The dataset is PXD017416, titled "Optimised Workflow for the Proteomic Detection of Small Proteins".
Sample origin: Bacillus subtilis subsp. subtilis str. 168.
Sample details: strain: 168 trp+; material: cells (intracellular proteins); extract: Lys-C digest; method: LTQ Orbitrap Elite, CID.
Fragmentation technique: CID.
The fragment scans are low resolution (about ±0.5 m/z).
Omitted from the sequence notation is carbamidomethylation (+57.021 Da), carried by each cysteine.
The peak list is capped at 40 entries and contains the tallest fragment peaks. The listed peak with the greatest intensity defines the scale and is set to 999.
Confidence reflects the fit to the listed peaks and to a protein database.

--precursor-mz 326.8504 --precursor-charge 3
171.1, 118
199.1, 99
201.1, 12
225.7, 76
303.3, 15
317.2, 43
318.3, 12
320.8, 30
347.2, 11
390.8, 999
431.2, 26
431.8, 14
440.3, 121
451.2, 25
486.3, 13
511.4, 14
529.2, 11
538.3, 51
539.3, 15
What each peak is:
* 171.1 = a2
* 199.1 = b2
* 225.7 = y3²⁺
* 320.8 = parent-H2O³⁺
* 390.8 = y7²⁺
* 431.2 = y8-H2O²⁺
* 440.3 = y8²⁺
Possible peptides:
* VVSAGDFKR [confident]
Modifications: none; Chemical formula: C43H71N13O13; Calculated monoisotopic mass: 977.5294 Da; Error: -0.1 ppm; Matched intensity: 86%; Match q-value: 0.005; Protein: Large ribosomal subunit protein bL35 (rpmI, P55874); Location: 49-57; Taxon: Bacillus subtilis; Measured neutral mass: 977.529 Da; Peptide ends: one end was not made by the enzyme; Stretches of unproven order: S3-D6, F7-R9